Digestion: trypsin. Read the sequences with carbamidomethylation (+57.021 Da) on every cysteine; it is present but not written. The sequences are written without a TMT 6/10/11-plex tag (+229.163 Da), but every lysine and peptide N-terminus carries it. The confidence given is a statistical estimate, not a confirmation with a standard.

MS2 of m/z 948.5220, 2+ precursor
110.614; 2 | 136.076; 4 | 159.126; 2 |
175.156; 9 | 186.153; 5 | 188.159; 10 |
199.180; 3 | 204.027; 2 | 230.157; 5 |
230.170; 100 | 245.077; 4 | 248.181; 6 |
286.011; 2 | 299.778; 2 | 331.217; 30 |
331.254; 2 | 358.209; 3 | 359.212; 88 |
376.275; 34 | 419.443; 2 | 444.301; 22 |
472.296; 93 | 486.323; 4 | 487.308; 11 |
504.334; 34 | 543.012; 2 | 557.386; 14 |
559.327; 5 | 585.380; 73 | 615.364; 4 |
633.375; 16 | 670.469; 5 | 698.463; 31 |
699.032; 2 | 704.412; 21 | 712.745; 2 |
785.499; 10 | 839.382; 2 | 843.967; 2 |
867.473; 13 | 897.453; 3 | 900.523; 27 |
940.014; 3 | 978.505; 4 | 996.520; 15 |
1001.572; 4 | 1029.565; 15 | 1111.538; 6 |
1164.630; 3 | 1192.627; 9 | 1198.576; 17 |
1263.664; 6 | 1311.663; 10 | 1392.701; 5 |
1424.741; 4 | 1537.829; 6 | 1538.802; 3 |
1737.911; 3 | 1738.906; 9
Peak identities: 376.275 [y1 +K], 504.334 [y2 +Q], 633.375 [y3 +E], 704.412 [y4 +A], 867.473 [y5 +Y], 996.520 [y6 +E], 1111.538 [y7 +D], 1198.576 [y8 +S], 1311.663 [y9 +L], 1424.741 [y10 +L], 1537.829 [y11 +L], 359.212 [b1 +E], 472.296 [b2 +L], 585.380 [b3 +L], 698.463 [b4 +L], 785.499 [b5 +S], 900.523 [b6 +D], 1029.565 [b7 +E], 1192.627 [b8 +Y], 1263.664 [b9 +A], 1392.701 [b10 +E], 486.323 [y2-H2O], 487.308 [y2-NH3], 615.364 [y3-H2O], 978.505 [y6-H2O], 331.217 [a1], 444.301 [a2], 557.386 [a3], 670.469 [a4], 1001.572 [a7], 1164.630 [a8], 940.014 [parent-NH3(2+)], 245.077 [int DE], 136.076 [imm(Y)], 230.170 [tag ion]
Candidates, best first:
* ELLLSDEYAEQK - 0.99
PTMs: only the fixed ones; Elemental formula: C79[13C]8H140N16[15N]2O28; Theoretical neutral mass: 1895.0294 Da; Precursor mass error: +0.0 ppm; Matched intensity: 89%; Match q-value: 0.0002; Measured neutral mass: 1895.029 Da; Order not fixed by the main ion series: none